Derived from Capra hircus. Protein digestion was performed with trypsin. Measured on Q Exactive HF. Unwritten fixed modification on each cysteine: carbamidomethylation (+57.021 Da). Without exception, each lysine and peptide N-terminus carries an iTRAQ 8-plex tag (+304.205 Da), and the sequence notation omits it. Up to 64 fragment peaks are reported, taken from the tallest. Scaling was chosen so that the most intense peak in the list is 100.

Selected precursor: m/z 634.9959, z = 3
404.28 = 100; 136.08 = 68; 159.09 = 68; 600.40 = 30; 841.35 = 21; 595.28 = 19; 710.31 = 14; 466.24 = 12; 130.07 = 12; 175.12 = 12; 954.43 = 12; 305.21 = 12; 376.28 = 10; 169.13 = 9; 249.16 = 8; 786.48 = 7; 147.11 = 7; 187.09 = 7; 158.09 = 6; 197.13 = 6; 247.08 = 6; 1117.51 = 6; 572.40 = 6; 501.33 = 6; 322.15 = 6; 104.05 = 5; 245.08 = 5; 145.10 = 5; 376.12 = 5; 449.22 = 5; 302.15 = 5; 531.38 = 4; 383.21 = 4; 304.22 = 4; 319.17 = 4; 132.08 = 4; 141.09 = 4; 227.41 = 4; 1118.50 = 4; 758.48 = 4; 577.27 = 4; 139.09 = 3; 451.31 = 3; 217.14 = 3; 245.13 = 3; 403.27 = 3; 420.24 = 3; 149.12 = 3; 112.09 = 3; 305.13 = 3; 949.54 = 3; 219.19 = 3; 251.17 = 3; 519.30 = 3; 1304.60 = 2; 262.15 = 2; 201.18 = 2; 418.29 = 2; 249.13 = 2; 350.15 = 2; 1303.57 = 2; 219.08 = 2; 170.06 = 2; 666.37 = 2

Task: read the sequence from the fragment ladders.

For precursor m/z 634.9959 and charge 3+: neutral mass 1901.966 Da.

y ladder, starting at 19.018 for water plus a proton, read from the C-terminus:
y1 175.12: +156.10 = R
y2 262.15: +87.03 = S
y3 319.17: +57.02 = G
y4 466.24: +147.07 = F
y5 595.28: +129.04 = E
y6 710.31: +115.03 = D
y7 841.35: +131.04 = M
y8 954.43: +113.08 = L/I
y9 1117.51: +163.08 = Y
y10 1303.57: +186.06 = W
From the final y ion to the full peptide (MH+): 599.40 = a stretch that the mass alone does not identify

Series: b; read from: N-terminus; start: a proton (1.007):
b1 404.28: +403.27 = V with the terminal +304.21
b2 501.33: +97.05 = P
b3 600.40: +99.07 = V
b4 786.48: +186.08 = W
b5 949.54: +163.06 = Y

The matched peptide is VPVWYIMDEFGSR, calculated mass 1901.965 Da. Note that the steps do not separate L from I.

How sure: 99%
What each peak is: 175.12 y1+ +R; 262.15 y2+ +S; 319.17 y3+ +G; 466.24 y4+ +F; 595.28 y5+ +E; 710.31 y6+ +D; 841.35 y7+ +M; 954.43 y8+ +I; 1117.51 y9+ +Y; 1303.57 y10+ +W; 404.28 b1+ +V; 501.33 b2+ +P; 600.40 b3+ +V; 786.48 b4+ +W; 949.54 b5+ +Y; 158.09 y1-NH3+; 245.13 y2-NH3+; 302.15 y3-NH3+; 449.22 y4-NH3+; 577.27 y5-H2O+; 376.28 a1+; 572.40 a3+; 758.48 a4+; 169.13 internal PV-CO; 197.13 internal PV; 219.08 internal MD-CO; 245.08 internal DE; 247.08 internal MD; 376.12 internal MDE; 383.21 internal PVW; 104.05 immonium M; 112.09 immonium R-NH3; 136.08 immonium Y; 159.09 immonium W